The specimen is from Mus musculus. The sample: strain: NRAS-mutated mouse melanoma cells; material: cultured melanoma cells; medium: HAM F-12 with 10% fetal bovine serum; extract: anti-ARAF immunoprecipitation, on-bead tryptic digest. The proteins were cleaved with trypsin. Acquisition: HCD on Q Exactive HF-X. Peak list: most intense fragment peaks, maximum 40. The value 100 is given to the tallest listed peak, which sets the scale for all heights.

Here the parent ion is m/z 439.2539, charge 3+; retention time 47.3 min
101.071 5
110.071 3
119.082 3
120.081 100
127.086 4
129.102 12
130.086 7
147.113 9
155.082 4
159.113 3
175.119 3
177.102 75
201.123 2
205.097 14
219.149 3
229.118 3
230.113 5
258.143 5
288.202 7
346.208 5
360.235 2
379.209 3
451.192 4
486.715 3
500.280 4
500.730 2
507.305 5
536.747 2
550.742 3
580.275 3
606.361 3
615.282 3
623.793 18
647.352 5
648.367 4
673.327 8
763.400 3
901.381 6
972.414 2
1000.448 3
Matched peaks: 147.113 y_1; 360.235 y_3; 507.305 y_4; 155.082 b_2; 129.102 y_1-18; 130.086 y_1-17; 127.086 a_2; 101.071 imm. Q; 120.081 imm. F
ID: GPLQSVQVFGRK
Posterior probability: 0.90
Close rivals: none
Elemental formula: C59H98N18O16
Calculated monoisotopic mass: 1314.7408 Da
Matched intensity: 41%
Cleavages seen: 4 of 11
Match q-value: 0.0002
Species: Mus musculus
Precursor neutral mass: 1314.740 Da